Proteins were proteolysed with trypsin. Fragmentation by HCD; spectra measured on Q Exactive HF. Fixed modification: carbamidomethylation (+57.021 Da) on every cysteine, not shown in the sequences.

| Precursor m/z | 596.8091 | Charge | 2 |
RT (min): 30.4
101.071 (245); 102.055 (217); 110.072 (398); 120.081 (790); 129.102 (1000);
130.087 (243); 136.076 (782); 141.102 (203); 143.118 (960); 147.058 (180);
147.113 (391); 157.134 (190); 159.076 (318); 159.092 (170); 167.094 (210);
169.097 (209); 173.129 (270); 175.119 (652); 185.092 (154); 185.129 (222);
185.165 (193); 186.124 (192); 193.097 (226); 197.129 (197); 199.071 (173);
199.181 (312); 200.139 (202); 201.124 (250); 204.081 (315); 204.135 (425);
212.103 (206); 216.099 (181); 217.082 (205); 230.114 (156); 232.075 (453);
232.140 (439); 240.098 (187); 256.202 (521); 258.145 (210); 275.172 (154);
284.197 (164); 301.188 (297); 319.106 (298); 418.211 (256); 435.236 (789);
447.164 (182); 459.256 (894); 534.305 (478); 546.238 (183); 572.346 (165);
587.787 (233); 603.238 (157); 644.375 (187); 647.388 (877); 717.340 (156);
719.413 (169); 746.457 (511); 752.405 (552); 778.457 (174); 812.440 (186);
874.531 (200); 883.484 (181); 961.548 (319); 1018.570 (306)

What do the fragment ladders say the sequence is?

The 2+ precursor at m/z 596.8091 corresponds to a neutral mass of 1191.604 Da.

The y ladder begins at 19.018 (water plus a proton) and is read from the C-terminus:
y1 175.119: +156.101 = R
y3 435.236: +260.117 = tentatively L/I + M(+15.99), or P + Y, order unknown
y4 534.305: +99.069 = V
y5 647.388: +113.083 = L/I
y6 746.457: +99.069 = V
y8 961.548: +215.091 = tentatively N + T, or Q + S, order unknown
y9 1018.570: +57.022 = G
Interval from the last y ion to the full peptide (MH+): 174.04 = a gap, left open

From a start of one proton (1.007), the b ions read from the N-terminal end:
b2 232.075: +231.068 = tentatively A + C(+57.02), order unknown
b3 319.106: +87.031 = S
b4 447.164: +128.058 = Q
b5 546.238: +99.074 = V

Partial sequence: [gap 174.04]GSQVLV[gap 260.117]R. L stands for leucine or isoleucine, which have the same mass.

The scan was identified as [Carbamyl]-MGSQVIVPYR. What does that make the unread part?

174.04 = [Carbamyl]-M (calculated 174.046)
260.117 = PY (calculated 260.116)
Total: 1191.607 Da calculated, 1191.604 Da from the precursor.

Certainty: 85%
Ions assigned:
imm. Q: 101.071
imm. Y: 136.076
a1: 147.058
y1: 175.119
a2: 204.081
b2: 232.075
b3: 319.106
y3-NH3: 418.211
y3: 435.236
b4: 447.164
y4: 534.305
b5: 546.238
y5: 647.388
y6: 746.457
y8: 961.548
y9: 1018.570